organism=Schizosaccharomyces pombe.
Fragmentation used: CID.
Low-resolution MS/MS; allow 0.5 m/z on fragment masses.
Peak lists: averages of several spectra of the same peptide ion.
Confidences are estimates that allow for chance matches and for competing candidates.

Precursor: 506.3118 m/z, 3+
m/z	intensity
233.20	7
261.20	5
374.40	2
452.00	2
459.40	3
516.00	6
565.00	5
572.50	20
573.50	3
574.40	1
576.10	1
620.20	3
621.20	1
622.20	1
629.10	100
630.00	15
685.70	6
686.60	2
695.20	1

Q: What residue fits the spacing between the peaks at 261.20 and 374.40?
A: The step is 113.20; leucine or isoleucine (L/I) has residue mass 113.08 and matches it.

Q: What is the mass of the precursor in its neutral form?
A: A neutral mass of 1515.914 Da follows from (m/z − 1.00728) × 3.

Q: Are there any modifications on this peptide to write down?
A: Nope.

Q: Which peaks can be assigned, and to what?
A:
  516.00 y8++
  572.50 y9++
  629.10 y10++
  261.20 b2
  374.40 b3
  233.20 a2

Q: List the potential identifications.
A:
1) FLLLIERVTREK (0.99)